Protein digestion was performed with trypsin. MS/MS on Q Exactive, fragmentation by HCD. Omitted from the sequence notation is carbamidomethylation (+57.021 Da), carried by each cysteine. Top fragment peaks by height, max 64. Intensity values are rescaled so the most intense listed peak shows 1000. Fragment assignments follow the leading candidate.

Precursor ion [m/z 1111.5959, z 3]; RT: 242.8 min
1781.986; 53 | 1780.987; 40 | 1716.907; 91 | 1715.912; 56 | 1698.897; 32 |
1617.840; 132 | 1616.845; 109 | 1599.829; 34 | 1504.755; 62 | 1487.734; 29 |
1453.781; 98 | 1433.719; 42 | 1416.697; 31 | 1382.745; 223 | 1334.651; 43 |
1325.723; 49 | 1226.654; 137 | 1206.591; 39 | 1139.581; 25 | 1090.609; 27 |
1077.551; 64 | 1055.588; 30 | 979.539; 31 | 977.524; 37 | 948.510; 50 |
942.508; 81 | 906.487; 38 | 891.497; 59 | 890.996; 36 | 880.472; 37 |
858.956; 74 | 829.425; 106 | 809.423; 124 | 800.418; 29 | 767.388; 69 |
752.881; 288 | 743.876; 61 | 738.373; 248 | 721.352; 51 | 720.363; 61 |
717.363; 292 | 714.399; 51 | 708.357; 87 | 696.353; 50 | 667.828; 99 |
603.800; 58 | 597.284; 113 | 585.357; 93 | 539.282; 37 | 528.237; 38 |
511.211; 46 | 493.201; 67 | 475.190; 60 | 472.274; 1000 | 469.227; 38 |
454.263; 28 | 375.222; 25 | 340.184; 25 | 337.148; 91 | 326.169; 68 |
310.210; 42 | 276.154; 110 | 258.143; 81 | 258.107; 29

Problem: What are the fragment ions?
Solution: 276.15 = y2, 375.22 = y3, 472.27 = y4, 585.36 = y5, 714.40 = y6, 829.43 = y7, 942.51 = y8, 1055.59 = y9, 1226.65 = y11, 1325.72 = y12, 1382.75 = y13, 1453.78 = y14, 1616.85 = y15, 1715.91 = y16, 528.24 = b5, 738.37 = b7, 948.51 = b9, 1077.55 = b10, 1206.59 = b11, 1334.65 = b12, 1433.72 = b13, 1504.76 = b14, 1617.84 = b15, 1716.91 = b16, 258.14 = y2-H2O, 454.26 = y4-H2O, 800.42 = y15-NH3 2+, 906.49 = y17-NH3 2+, 337.15 = b3-NH3, 511.21 = b5-NH3, 720.36 = b7-H2O, 721.35 = b7-NH3, 1416.70 = b13-NH3, 1487.73 = b14-NH3, 1599.83 = b15-H2O, 1698.90 = b16-H2O, 258.11 = int. EQ, 310.21 = int. IPV, 326.17 = int. PVE, 340.18 = int. PLE, 469.23 = int. PLEE, 597.28 = int. PLEEQ, 696.35 = int. PLEEQV

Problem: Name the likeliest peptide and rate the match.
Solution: QPQSSPLPLEEQVAIVYAGVNGLLDEIPVEK (highly likely)

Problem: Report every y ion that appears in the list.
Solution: y2, y3, y4, y5, y6, y7, y8, y9, y11, y12, y13, y14, y15 and y16.

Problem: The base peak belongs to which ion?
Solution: Identity of m/z 472.274: y4 - the last 4 residues (PVEK), charge 1+.

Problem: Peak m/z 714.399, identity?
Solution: The peak at m/z 714.399 is y6: the last 6 residues (EIPVEK), charge 1+.